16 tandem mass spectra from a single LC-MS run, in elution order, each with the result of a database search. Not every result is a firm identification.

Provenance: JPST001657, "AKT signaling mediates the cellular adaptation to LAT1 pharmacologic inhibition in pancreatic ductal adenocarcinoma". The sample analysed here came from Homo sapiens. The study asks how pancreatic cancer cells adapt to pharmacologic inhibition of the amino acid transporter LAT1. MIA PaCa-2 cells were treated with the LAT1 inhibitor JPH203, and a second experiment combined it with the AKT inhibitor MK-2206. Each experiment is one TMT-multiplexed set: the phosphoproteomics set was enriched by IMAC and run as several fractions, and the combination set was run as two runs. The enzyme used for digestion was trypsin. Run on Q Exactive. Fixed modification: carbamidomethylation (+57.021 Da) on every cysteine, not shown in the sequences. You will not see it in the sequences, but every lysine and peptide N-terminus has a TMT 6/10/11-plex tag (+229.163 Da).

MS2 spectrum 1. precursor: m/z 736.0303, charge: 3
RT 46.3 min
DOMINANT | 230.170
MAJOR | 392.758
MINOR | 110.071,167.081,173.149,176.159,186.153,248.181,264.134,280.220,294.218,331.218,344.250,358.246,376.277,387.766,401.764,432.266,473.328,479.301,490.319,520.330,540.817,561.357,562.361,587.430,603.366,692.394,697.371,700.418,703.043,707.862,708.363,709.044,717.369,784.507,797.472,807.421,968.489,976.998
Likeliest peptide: KQS[+79.9663]PGSGGCDMANK via the M+2 peak
Reliability: 85%
Could also be: KQSPGS[+79.9663]GGCDMANK via the M+2 peak (prob. 10%)
Modifications: phosphorylation on S3; Share of listed intensity explained: 49%; Bonds covered: 7 of 13
Ions assigned (top candidate): 230.17 = tag ion; 294.22 = b1(2+); 358.25 = b2(2+); 376.28 = y1; 392.76 = b3-H3PO4(2+); 490.32 = y2; 561.36 = y3; 562.36 = y3 13C; 587.43 = b1; 692.39 = y4; 707.86 = b10-H3PO4(2+); 708.36 = b10-H3PO4(2+) 13C; 784.51 = b3-H3PO4; 807.42 = y5

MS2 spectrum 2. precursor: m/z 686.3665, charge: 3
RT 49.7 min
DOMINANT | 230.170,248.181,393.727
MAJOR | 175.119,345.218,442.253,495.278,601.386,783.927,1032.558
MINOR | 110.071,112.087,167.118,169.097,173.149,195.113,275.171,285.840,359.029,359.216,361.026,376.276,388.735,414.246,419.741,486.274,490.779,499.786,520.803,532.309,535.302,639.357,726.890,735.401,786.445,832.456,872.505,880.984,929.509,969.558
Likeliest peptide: DKMSS[+79.9663]PPSSPQK via the M+1 peak
Reliability: 55%
Could also be: DKMS[+79.9663]SPPSSPQK via the M+1 peak (prob. 15%)
Ions assigned (top candidate): 230.17 = tag ion; 376.28 = y1; 495.28 = b5-H3PO4(2+); 601.39 = y3; 872.51 = y6; 969.56 = y7

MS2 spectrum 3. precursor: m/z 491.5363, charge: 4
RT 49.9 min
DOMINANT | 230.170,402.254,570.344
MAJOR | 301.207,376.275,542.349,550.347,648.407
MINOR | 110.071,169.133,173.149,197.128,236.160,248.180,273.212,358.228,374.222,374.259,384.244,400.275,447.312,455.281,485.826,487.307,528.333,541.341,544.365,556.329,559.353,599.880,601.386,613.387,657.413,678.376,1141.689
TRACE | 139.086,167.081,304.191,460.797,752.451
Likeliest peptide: ATPAPVEKS[+79.9663]PAK
Reliability: 99%
Could also be: n/a
Modifications: phosphorylation on S9; Error: +0.1 ppm; Share of listed intensity explained: 78%; Bonds covered: 6 of 11
Ions assigned: 169.13 = int. PV-CO; 197.13 = int. PV; 230.17 = tag ion; 273.21 = a1; 301.21 = b1; 374.26 = a2; 376.28 = y1; 384.24 = b2-H2O; 402.25 = b2; 447.31 = y2; 485.83 = y5-H3PO4(2+); 487.31 = int. EK; 542.35 = a4; 544.37 = y3; 550.35 = y6-H3PO4(2+); 570.34 = b4; 599.88 = y7-H3PO4(2+); 613.39 = y4-H3PO4; 648.41 = y8-H3PO4(2+)

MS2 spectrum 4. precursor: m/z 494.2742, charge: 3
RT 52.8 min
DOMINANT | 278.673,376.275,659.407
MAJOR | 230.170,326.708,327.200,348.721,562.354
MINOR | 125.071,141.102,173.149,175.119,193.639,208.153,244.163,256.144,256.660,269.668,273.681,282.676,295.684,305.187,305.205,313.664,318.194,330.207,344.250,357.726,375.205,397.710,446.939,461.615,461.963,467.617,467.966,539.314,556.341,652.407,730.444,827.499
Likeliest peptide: RTS[+79.9663]PAPWK
Reliability: 98%
Could also be: n/a
Modifications: phosphorylation on S3; Error: +0.2 ppm; Share of listed intensity explained: 58%; Bonds covered: 7 of 7
Ions assigned: 193.64 = b1(2+); 230.17 = tag ion; 244.16 = b2(2+); 278.67 = b3-H3PO4(2+); 327.20 = b4-H3PO4(2+); 330.21 = y3(2+); 376.28 = y1; 461.62 = p-H3PO4(3+); 556.34 = b3-H3PO4; 562.35 = y2; 659.41 = y3; 730.44 = y4; 827.50 = y5

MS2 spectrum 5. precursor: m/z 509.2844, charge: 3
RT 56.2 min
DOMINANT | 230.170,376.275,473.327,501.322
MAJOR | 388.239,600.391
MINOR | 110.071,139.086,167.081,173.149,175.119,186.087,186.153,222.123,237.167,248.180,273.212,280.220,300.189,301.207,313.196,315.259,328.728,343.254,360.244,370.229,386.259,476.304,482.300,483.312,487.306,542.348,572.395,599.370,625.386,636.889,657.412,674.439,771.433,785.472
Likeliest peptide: ASLVGQTS[+79.9663]PK
Reliability: 90%
Could also be: ASLVGQT[+79.9663]SPK (prob. 5%)
Modifications: phosphorylation on S8; Error: -0.3 ppm; Share of listed intensity explained: 71%; Bonds covered: 8 of 9
Ions assigned (top candidate): 186.09 = int. GQ; 230.17 = tag ion; 237.17 = y2(2+); 273.21 = a1; 300.19 = int. SLV; 301.21 = b1; 360.24 = a2; 370.23 = b2-H2O; 376.28 = y1; 388.24 = b2; 473.33 = y2; 483.31 = b3-H2O; 501.32 = b3; 542.35 = y3-H3PO4; 572.40 = a4; 600.39 = b4; 657.41 = b5; 785.47 = b6

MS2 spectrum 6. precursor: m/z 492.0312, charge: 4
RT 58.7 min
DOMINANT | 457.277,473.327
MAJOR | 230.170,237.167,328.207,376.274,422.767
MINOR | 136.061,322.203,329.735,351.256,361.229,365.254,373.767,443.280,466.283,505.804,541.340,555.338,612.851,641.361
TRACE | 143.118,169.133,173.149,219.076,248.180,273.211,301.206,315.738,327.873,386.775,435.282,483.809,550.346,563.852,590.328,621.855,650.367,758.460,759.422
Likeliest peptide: AKADS[+79.9663]PVN[+0.9840]GLPK
Reliability: 90%
Could also be: n/a
Modifications: phosphorylation on S5 and deamidation on N8; Error: +0.2 ppm; Share of listed intensity explained: 66%; Bonds covered: 7 of 11
Ions assigned: 230.17 = tag ion; 237.17 = y2(2+); 273.21 = a1; 301.21 = b1; 329.74 = b2(2+); 365.25 = b3(2+); 376.27 = y1; 422.77 = b4(2+); 457.28 = b5-H3PO4(2+); 473.33 = y2; 505.80 = b6-H3PO4(2+); 555.34 = b7-H3PO4(2+); 612.85 = b8-H3PO4(2+); 641.36 = b9-H3PO4(2+); 758.46 = y5

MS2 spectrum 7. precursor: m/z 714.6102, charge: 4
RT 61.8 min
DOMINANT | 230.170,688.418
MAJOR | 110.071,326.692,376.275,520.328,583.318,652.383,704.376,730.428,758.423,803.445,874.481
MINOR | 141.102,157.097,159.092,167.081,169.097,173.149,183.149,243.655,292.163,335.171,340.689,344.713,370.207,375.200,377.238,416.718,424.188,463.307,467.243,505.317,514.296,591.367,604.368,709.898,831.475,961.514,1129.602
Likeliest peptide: FHS[+79.9663]PSTTWSPN[+0.9840]KDTPQEK
Reliability: 90%
Could also be: n/a
Modifications: phosphorylation on S3 and deamidation on N11; Error: -1.1 ppm; Share of listed intensity explained: 46%; Bonds covered: 9 of 17
Ions assigned: 110.07 = immonium H; 159.09 = immonium W; 230.17 = tag ion; 292.16 = b3-H3PO4(2+); 340.69 = b4-H3PO4(2+); 376.28 = y1; 377.24 = b1; 424.19 = b5-H2O(2+); 505.32 = y2; 514.30 = b2; 583.32 = b3-H3PO4; 652.38 = y7(2+); 709.90 = y8(2+); 730.43 = y4; 758.42 = y9(2+); 831.48 = y5

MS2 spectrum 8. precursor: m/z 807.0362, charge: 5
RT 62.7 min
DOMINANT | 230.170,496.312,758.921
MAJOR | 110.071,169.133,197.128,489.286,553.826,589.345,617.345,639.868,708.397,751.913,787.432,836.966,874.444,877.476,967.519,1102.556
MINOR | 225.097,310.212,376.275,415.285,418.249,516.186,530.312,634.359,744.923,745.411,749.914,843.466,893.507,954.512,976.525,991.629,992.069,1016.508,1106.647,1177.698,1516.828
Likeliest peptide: STAQQELDGKPASPTPVIVAS[+79.9663]HTAN[+0.9840]KEEK
Reliability: 90%
Could also be: n/a
Modifications: phosphorylation on S21 and deamidation on N25; Error: +0.3 ppm; Share of listed intensity explained: 74%; Bonds covered: 13 of 28
Ions assigned: 110.07 = immonium H; 169.13 = int. PV-CO; 197.13 = int. PV; 230.17 = tag ion; 310.21 = int. PVI; 376.28 = y1; 415.29 = int. GK; 418.25 = b2; 489.29 = b3; 496.31 = y4(2+); 530.31 = int. DGK; 553.83 = y5(2+); 589.35 = y6(2+); 617.35 = b4; 634.36 = y3; 639.87 = y7(2+); 708.40 = y8(2+); 749.91 = b10-H2O(2+); 758.92 = b10(2+); 787.43 = p-H3PO4(5+); 874.44 = b6; 877.48 = b13-H2O(2+); 976.53 = b15-H2O(2+); 1102.56 = b8; 1106.65 = y5; 1516.83 = b10

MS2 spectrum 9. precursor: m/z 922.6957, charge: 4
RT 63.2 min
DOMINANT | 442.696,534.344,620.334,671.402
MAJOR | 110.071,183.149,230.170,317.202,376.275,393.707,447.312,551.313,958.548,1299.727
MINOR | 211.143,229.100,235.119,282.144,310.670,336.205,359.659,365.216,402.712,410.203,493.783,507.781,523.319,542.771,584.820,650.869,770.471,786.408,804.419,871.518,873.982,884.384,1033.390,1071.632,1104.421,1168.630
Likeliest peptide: SPHS[+79.9663]PSPIATPPSQSSSCSDAPMLSTVHSAK via the M+1 peak
Reliability: 85%
Could also be: n/a
Modifications: phosphorylation on S4; Share of listed intensity explained: 82%; Bonds covered: 12 of 30
Ions assigned: 110.07 = immonium H; 183.15 = int. PI-CO; 211.14 = int. PI; 229.10 = int. PM; 230.17 = tag ion; 235.12 = int. PH; 282.14 = int. PSP; 310.67 = b4-H3PO4(2+); 317.20 = b1; 336.21 = y4(2+); 359.66 = b4(2+); 376.28 = y1; 402.71 = b6-H3PO4(2+); 410.20 = int. PPSQ; 442.70 = b6-H2O(2+); 447.31 = y2; 507.78 = b8-H3PO4(2+); 523.32 = a3; 534.34 = y3; 551.31 = b3; 620.33 = b4-H3PO4; 671.40 = y4; 770.47 = y5; 804.42 = b6-H3PO4; 871.52 = y6; 884.38 = b6-H2O; 958.55 = y7; 1071.63 = y8; 1299.73 = y10

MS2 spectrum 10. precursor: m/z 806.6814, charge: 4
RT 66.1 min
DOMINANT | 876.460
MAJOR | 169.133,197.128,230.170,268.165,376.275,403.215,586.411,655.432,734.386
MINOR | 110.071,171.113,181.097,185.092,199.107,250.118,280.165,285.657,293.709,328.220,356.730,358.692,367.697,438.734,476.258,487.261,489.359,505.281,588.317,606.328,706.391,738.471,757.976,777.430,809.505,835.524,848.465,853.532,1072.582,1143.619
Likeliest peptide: TSSTQAAPVAVTTPTVSSGQATPTS[+79.9663]PIK
Reliability: 90%
Could also be: n/a
Modifications: phosphorylation on S25; Error: +5.4 ppm; Share of listed intensity explained: 78%; Bonds covered: 10 of 27
Ions assigned: 169.13 = int. PV-CO; 171.11 = int. VA; 181.10 = int. TP-H2O; 197.13 = int. PV; 199.11 = int. TP; 230.17 = tag ion; 268.17 = int. APV; 293.71 = y3(2+); 328.22 = y4-H3PO4(2+); 376.28 = y1; 476.26 = y6(2+); 489.36 = y2; 505.28 = b3; 586.41 = y3; 588.32 = b4-H2O; 606.33 = b4; 655.43 = y4-H3PO4; 706.39 = a5; 734.39 = b5; 848.47 = a7; 853.53 = y6-H3PO4; 876.46 = b7; 1072.58 = b9; 1143.62 = b10

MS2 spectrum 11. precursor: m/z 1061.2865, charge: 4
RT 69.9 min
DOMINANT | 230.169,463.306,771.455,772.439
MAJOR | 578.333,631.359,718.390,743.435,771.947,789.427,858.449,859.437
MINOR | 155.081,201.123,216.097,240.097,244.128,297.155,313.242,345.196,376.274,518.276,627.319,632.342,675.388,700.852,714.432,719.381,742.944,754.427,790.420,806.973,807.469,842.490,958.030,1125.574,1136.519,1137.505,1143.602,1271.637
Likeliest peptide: NSSLSASPTSQQSSASLAAAT[+79.9663]AATEAGPSATKPPN[+0.9840]SK
Reliability: 90%
Could also be: n/a
Modifications: phosphorylation on T21 and deamidation on N35; Error: -3.3 ppm; Share of listed intensity explained: 71%; Bonds covered: 13 of 36
Ions assigned: 155.08 = int. GP; 201.12 = int. SL; 216.10 = int. SQ; 230.17 = tag ion; 244.13 = int. AAT; 376.27 = y1; 463.31 = y2; 518.28 = b3; 578.33 = y3; 631.36 = b4; 675.39 = y4; 714.43 = int. PSATK; 718.39 = b5; 743.44 = y10(2+); 754.43 = y5-H2O; 771.95 = y11(2+); 772.44 = y5; 789.43 = b6; 807.47 = y12(2+); 858.45 = b7-H2O; 859.44 = b7-NH3; 958.03 = y15(2+); 1271.64 = b11-H2O

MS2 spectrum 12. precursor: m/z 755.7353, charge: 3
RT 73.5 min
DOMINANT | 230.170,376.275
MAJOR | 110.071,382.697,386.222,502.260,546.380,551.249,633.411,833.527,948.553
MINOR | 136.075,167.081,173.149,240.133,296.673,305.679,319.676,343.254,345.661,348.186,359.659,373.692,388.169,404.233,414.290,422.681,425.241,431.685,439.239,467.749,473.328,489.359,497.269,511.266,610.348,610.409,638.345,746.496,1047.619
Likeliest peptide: SSPHGS[+79.9663]LGSVVNSLSGLK via the M+1 peak
Reliability: 95%
Could also be: n/a
Modifications: phosphorylation on S6; Share of listed intensity explained: 69%; Bonds covered: 10 of 17
Ions assigned: 110.07 = immonium H; 230.17 = tag ion; 319.68 = b4(2+); 348.19 = b5(2+); 376.28 = y1; 382.70 = b6-H3PO4(2+); 386.22 = b2-H2O; 404.23 = b2; 422.68 = b6-H2O(2+); 431.69 = b6(2+); 439.24 = b7-H3PO4(2+); 467.75 = b8-H3PO4(2+); 489.36 = y2; 511.27 = b9-H3PO4(2+); 546.38 = y3; 551.25 = b9-H2O(2+); 610.35 = a4; 633.41 = y4; 638.35 = b4; 746.50 = y5; 833.53 = y6

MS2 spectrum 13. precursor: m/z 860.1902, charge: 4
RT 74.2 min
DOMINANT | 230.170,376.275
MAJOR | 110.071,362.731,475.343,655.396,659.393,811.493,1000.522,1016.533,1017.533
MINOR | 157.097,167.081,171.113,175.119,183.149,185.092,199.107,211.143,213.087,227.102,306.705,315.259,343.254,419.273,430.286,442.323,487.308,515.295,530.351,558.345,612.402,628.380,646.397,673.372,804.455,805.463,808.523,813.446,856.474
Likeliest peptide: no reliable match

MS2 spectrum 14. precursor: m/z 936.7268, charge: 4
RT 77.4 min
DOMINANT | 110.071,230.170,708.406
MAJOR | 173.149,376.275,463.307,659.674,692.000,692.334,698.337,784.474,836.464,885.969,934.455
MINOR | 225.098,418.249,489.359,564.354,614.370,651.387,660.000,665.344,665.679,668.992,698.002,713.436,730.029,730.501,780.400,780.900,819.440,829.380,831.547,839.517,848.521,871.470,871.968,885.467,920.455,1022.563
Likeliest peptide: STQT[+79.9663]AEDKEEPLHSIISSTESVQGSTSK
Reliability: 80%
Could also be: n/a
Ions assigned: 110.07 = immonium H; 225.10 = int. HS; 230.17 = tag ion; 376.28 = y1; 418.25 = b2; 463.31 = y2; 564.35 = y3; 651.39 = y4; 668.99 = b13(3+); 698.00 = b14(3+); 698.34 = b14(3+) 13C; 708.41 = y5; 780.40 = b10-H3PO4(2+); 780.90 = b10-H3PO4(2+) 13C; 819.44 = y6-NH3; 829.38 = b10(2+); 836.46 = y6; 885.47 = b12-H3PO4(2+); 885.97 = b12-H3PO4(2+) 13C; 934.46 = b12(2+); 1022.56 = y8

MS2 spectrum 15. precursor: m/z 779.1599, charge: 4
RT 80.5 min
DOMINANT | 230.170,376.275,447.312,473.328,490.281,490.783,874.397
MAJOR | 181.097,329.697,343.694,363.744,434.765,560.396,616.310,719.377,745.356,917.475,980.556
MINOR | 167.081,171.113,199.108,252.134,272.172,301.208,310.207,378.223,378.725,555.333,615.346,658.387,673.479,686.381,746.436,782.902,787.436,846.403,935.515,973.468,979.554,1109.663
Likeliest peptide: ADTTTPTPT[+79.9663]AILAPGSPASPPGSLEPK via the M+1 peak
Reliability: 25%
Could also be: ADTTTPTPTAILAPGS[+79.9663]PASPPGSLEPK via the M+1 peak (prob. 10%); ADTTTPTPTAILAPGSPAS[+79.9663]PPGSLEPK via the M+1 peak (prob. 10%); ADTTTPT[+79.9663]PTAILAPGSPASPPGSLEPK via the M+1 peak (prob. 5%)
Ions assigned (top candidate): 230.17 = tag ion; 301.21 = b1; 376.28 = y1; 473.33 = y2; 719.38 = b5; 917.48 = b7

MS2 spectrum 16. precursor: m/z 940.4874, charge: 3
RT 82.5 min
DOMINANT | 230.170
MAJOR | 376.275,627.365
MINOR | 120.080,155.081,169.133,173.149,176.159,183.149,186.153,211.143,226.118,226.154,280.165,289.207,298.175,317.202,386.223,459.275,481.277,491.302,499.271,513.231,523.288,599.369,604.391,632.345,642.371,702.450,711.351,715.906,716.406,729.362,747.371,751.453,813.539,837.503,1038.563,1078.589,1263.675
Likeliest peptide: SS[+79.9663]LDDKPQFPGASAEFIDK
Reliability: 85%
Could also be: SSLDDKPQFPGAS[+79.9663]AEFIDK (prob. 5%)
Modifications: phosphorylation on S2; Error: +0.2 ppm; Share of listed intensity explained: 53%; Bonds covered: 7 of 18
Ions assigned (top candidate): 120.08 = immonium F; 226.12 = int. PGA; 230.17 = tag ion; 289.21 = a1; 317.20 = b1; 376.28 = y1; 386.22 = b2-H3PO4; 491.30 = y2; 513.23 = int. PGASAE; 604.39 = y3; 632.35 = y10(2+); 729.36 = b5-H3PO4; 751.45 = y4; 1038.56 = y7; 1263.68 = y10